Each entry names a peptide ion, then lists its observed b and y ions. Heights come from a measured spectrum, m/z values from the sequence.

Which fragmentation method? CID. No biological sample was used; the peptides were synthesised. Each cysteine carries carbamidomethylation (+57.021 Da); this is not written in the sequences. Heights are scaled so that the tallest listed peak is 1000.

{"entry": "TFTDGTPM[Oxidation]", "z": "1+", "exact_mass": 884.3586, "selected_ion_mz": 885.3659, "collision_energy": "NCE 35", "mz": [263.106, 364.154, 421.175, 465.198, 522.219, 536.202, 623.267, 637.250, 720.320], "intensity": [954, 123, 46, 31, 46, 62, 1000, 338, 46], "annotation": ["y2", "y3", "y4", "b4", "b5", "y5", "b6", "y6", "b7"]}

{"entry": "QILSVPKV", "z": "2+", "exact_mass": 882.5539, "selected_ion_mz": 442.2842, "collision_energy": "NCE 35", "mz": [242.150, 246.181, 321.713, 343.234, 355.234, 383.745, 529.334, 541.334, 642.419, 766.482], "intensity": [110, 120, 150, 1000, 50, 60, 350, 30, 250, 20], "annotation": ["b2", "y2", "y6 2+", "y3", "b3", "b7 2+", "y5", "b5", "y6", "b7"]}

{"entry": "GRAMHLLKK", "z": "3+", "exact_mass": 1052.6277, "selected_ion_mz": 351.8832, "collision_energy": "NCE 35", "mz": [251.192, 277.137, 319.721, 333.679, 388.292, 390.221, 416.207, 420.760, 454.268, 501.376, 553.266], "intensity": [111, 667, 222, 1000, 222, 222, 111, 333, 444, 222, 222], "annotation": ["y4 2+", "b5 2+", "y5 2+", "b6 2+", "y3", "b7 2+", "b4", "y7 2+", "b8 2+", "y4", "b5"]}

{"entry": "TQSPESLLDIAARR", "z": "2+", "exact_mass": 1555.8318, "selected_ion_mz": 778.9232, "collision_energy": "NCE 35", "mz": [230.114, 317.146, 331.220, 402.257, 414.198, 464.290, 473.294, 507.806, 543.241, 572.328, 586.378, 620.854, 630.273, 664.370, 691.867, 701.405, 728.399, 743.357, 814.489, 856.441, 927.573, 971.468, 1014.605, 1084.552, 1240.701, 1327.733, 1382.727], "intensity": [20, 40, 10, 10, 10, 20, 40, 290, 30, 20, 1000, 290, 20, 170, 10, 60, 40, 100, 30, 40, 40, 260, 60, 30, 30, 30, 140], "annotation": ["b2", "b3", "y2", "y3", "b4", "y8 2+", "y4", "y9 2+", "b5", "y10 2+", "y5", "y11 2+", "b6", "y12 2+", "b13 2+", "y6", "y13 2+", "b7", "y7", "b8", "y8", "b9", "y9", "b10", "y11", "y12", "b13"]}

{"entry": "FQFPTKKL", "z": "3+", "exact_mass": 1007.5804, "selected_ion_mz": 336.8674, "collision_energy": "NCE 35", "mz": [132.102, 245.173, 260.197, 367.234, 388.292, 423.203, 431.263, 439.250, 489.340, 586.392, 621.303], "intensity": [20, 20, 40, 790, 30, 1000, 390, 60, 30, 70, 10], "annotation": ["y1", "y4 2+", "y2", "y6 2+", "y3", "b3", "y7 2+", "b7 2+", "y4", "y5", "b5"]}

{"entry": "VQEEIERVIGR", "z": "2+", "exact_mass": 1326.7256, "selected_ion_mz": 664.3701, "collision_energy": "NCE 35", "mz": [228.134, 232.140, 300.701, 345.224, 357.177, 421.764, 442.727, 444.293, 486.219, 492.261, 548.803, 550.807, 577.314, 599.304, 600.394, 614.836, 728.346, 729.437, 842.521, 884.447, 971.563, 983.516, 1096.600, 1100.606, 1153.621], "intensity": [150, 100, 190, 140, 120, 450, 70, 410, 1000, 40, 10, 230, 60, 80, 640, 170, 70, 50, 110, 240, 20, 210, 330, 90, 350], "annotation": ["b2", "y2", "y5 2+", "y3", "b3", "y7 2+", "b7 2+", "y4", "b4", "b8 2+", "b9 2+", "y9 2+", "b10 2+", "b5", "y5", "y10 2+", "b6", "y6", "y7", "b7", "y8", "b8", "b9", "y9", "b10"]}

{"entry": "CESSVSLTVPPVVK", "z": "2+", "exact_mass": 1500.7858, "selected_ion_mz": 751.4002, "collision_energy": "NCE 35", "mz": [290.081, 377.113, 442.302, 464.145, 539.355, 563.213, 638.424, 650.245, 739.471, 763.329, 852.555, 864.377, 939.587, 963.445, 1038.656, 1125.688, 1212.720, 1256.619, 1355.688], "intensity": [30, 40, 20, 10, 1000, 60, 170, 30, 240, 20, 80, 50, 380, 180, 50, 40, 60, 40, 20], "annotation": ["b2", "b3", "y4", "b4", "y5", "b5", "y6", "b6", "y7", "b7", "y8", "b8", "y9", "b9", "y10", "y11", "y12", "b12", "b13"]}

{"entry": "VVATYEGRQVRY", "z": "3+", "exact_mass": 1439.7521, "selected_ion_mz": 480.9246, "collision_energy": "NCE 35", "mz": [199.144, 389.720, 535.773, 586.296, 621.815, 671.349], "intensity": [60, 10, 20, 30, 1000, 30], "annotation": ["b2", "y6 2+", "y8 2+", "y9 2+", "y10 2+", "y11 2+"]}

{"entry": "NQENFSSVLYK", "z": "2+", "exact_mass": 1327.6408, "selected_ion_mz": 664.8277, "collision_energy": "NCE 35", "mz": [243.109, 310.176, 372.151, 423.260, 486.194, 522.329, 607.806, 609.361, 633.263, 696.393, 720.295, 807.327, 843.461, 906.395, 957.504, 1019.479, 1086.547, 1182.543], "intensity": [170, 180, 120, 260, 80, 80, 110, 160, 180, 420, 20, 10, 270, 60, 500, 80, 1000, 70], "annotation": ["b2", "y2", "b3", "y3", "b4", "y4", "y10 2+", "y5", "b5", "y6", "b6", "b7", "y7", "b8", "y8", "b9", "y9", "b10"]}